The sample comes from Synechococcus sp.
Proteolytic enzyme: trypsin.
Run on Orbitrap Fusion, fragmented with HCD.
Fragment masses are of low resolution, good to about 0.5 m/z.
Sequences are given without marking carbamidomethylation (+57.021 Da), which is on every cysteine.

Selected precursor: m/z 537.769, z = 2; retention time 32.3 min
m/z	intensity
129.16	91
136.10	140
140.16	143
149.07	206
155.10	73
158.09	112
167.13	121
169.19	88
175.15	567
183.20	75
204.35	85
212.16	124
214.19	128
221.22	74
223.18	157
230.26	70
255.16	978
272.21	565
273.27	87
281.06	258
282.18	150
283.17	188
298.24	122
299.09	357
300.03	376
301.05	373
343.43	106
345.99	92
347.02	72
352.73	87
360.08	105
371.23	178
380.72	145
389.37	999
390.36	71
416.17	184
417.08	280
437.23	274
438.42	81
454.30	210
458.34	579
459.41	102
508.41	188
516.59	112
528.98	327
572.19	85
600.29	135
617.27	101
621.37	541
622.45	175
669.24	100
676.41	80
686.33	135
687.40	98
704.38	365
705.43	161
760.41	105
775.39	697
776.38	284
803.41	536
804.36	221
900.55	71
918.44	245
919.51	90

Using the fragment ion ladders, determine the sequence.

The precursor at m/z 537.769, charge 2+, has a neutral mass of 1073.523 Da.

y series, C-terminal residue first, counted from water plus a proton (19.018):
y1 175.15: +156.13 = R
y2 272.21: +97.06 = P
y3 371.23: +99.02 = V
y4 458.34: +87.11 = S
y5 621.37: +163.03 = Y
Subtract the last y ion from the whole peptide (MH+): 453.16 = an unresolved gap

b ions, from the N-terminus, starting at a proton (1.007):
b(n) 183.20: +182.19 = an unresolved gap
b(n) 298.24: +115.04 = D
b(n) 454.30: +156.06 = R
b(n) 617.27: +162.97 = Y
b(n) 704.38: +87.11 = S
b(n) 803.41: +99.03 = V
b(n) 900.55: +97.14 = P
MH+ minus water minus the last b ion: 155.97 = R

These steps get as far as <gap 182.19>DRYSVPR, leaving the gaps open.

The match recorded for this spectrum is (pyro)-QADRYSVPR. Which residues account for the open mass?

- (pyro)-QA: calculated 182.069, observed 182.19
The peptide's calculated mass is 1073.525 Da.

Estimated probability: 99%
Peak labels: 136.10 is imm(Y), 155.10 is a2, 158.09 is y1-NH3, 175.15 is y1, 183.20 is b2, 255.16 is y2-NH3, 272.21 is y2, 281.06 is b3-NH3, 298.24 is b3, 371.23 is y3, 389.37 is y6++, 437.23 is b4-NH3, 438.42 is b4-NH3 isotope, 454.30 is b4, 458.34 is y4, 459.41 is y4 isotope, 528.98 is p-H2O++, 600.29 is b5-NH3, 617.27 is b5, 621.37 is y5, 622.45 is y5 isotope, 686.33 is b6-H2O, 704.38 is b6, 705.43 is b6 isotope, 760.41 is y6-NH3, 803.41 is b7, 804.36 is b7 isotope, 900.55 is b8